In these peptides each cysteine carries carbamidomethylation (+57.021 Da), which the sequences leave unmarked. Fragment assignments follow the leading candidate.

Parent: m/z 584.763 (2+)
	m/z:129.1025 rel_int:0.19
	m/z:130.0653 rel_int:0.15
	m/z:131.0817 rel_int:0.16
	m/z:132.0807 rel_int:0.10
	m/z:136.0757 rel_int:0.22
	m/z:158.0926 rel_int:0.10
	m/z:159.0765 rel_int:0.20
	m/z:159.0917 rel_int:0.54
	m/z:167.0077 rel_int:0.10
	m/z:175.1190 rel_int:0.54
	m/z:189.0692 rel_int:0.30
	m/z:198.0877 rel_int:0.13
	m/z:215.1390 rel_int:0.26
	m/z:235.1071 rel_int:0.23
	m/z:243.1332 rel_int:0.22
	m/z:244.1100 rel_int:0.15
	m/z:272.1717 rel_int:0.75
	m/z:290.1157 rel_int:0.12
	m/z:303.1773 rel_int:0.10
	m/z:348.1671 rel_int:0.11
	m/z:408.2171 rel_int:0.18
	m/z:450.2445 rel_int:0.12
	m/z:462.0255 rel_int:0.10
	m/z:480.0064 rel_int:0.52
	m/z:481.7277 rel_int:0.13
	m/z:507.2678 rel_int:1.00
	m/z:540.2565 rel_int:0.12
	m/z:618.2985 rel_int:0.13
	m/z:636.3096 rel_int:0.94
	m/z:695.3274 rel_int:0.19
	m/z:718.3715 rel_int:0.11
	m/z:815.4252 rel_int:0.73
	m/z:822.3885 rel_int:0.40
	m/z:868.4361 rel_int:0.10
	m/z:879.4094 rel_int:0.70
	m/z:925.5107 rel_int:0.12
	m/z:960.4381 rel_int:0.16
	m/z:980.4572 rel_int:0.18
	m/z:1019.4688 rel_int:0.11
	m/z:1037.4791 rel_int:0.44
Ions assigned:
internal-GT-CO: 131.0817
y1-NH3: 158.0926
internal-GT: 159.0765
W immonium: 159.0917
y1: 175.1190
b2: 189.0692
internal-GW: 244.1100
b3: 290.1157
y2: 303.1773
y3: 450.2445
y8-H2O 2+: 481.7277
y4: 507.2678
y5-H2O: 618.2985
y5: 636.3096
y6: 822.3885
y7: 879.4094
y8: 980.4572
y9-H2O: 1019.4688
y9: 1037.4791
Match: MGTGWEGFQR
Match probability: 99%
Mods: none
Formula: C51H73N15O15S
Matched intensity: 57%
Cleavages seen: 9 of 9
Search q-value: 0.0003
Protein's organism: Homo sapiens
Order taken from the database: none

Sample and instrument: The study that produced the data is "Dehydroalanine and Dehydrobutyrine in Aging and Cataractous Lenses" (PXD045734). In terms of species, the sample is from Homo sapiens. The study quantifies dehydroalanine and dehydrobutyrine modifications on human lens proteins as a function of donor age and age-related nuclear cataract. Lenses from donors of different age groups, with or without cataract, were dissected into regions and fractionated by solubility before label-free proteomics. Experimental condition: material: lens fiber cells; extract: urea-insoluble fraction. The digest was prepared with trypsin. For these measurements the instrument was Q Exactive and fragmentation was done by HCD.